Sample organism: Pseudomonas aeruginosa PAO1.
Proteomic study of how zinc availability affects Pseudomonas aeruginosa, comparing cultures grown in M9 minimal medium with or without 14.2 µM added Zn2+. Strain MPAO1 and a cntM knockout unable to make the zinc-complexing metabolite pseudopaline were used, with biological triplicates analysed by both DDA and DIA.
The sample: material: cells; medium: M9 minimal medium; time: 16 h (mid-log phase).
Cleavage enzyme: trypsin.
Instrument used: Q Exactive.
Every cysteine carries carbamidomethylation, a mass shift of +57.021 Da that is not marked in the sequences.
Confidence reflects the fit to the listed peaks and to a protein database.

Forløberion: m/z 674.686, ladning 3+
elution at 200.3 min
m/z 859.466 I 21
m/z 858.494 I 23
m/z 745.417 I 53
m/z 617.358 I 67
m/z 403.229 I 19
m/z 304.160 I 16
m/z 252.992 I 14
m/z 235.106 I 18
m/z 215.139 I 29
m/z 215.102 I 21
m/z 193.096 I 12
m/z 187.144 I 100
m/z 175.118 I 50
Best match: TLDFEQSLTELQTLVER (confidence 90%)
Elemental formula: C88H144N22O32; Matched intensity: 81%; Taxon: Pseudomonas aeruginosa; Residues the ladder does not order: T1-L2, D3-E10, T13-L14
Peak identities:
| m/z | ion |
|---|---|
| 175.12 | y1 |
| 187.14 | a2 |
| 215.14 | b2 |
| 304.16 | y2 |
| 403.23 | y3 |
| 617.36 | y5 |
| 745.42 | y6 |
| 858.49 | y7 |